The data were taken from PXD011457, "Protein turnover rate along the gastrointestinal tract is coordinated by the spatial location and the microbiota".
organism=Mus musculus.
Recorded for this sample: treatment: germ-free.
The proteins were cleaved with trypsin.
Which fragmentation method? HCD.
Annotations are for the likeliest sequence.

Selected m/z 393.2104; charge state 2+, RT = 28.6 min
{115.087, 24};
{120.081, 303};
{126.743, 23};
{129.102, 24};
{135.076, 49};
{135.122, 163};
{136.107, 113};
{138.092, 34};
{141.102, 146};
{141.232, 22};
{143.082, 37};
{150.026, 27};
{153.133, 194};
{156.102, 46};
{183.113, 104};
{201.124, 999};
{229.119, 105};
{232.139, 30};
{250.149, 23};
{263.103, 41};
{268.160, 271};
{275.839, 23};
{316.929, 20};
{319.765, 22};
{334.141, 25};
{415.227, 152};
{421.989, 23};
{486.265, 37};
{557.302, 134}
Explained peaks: 115.087 is int AA-CO | 120.081 is Imm-F | 135.122 is y1-H2O+ | 136.107 is y1-NH3+ | 143.082 is int AA | 153.133 is y1+ | 201.124 is a2+ | 229.119 is b2+ | 250.149 is y2-H2O+ | 263.103 is int FD | 268.160 is y2+ | 334.141 is int AFD | 415.227 is y3+ | 486.265 is y4+ | 557.302 is y5+
Top candidate: DLAAFDK[Label:13C(6)]
Match confidence: more likely than not
Lower-ranked matches: DIAAFDK[Label:13C(6)] - less likely
Observed mass: 784.406 Da